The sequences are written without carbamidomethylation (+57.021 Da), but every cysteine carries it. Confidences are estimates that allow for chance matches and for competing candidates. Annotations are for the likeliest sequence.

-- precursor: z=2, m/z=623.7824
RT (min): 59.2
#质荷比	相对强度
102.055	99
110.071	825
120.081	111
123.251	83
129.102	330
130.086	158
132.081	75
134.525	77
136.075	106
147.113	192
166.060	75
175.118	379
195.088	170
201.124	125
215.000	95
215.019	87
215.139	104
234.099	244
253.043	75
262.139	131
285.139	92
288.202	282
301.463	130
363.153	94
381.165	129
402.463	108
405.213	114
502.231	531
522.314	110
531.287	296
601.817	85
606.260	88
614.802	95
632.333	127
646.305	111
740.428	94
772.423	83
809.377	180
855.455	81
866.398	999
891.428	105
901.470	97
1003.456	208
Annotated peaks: 175.118 y1 +R, 288.202 y2 +L, 531.287 y4 +NE, 809.377 y6 +YD, 866.398 y7 +G, 1003.456 y8 +H, 502.231 y8 2+, 381.165 b3 +GWH, 363.153 b3-H2O, 195.088 int HG, 102.055 E immonium, 110.071 H immonium, 136.075 Y immonium
Assignment: GWHGYDNELR [0.99]
PTMs: none; Calculated mass: 1245.5527 Da; Mass error: -2.0 ppm; Share of listed intensity explained: 55%; Neutral mass: 1245.550 Da; Order not fixed by the main ion series: G1-W2, Y5-D6, N7-E8

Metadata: Sample species: Sus scrofa domesticus. Proteolytic enzyme: trypsin. Fragmentation was carried out by HCD, with Q Exactive HF as the instrument.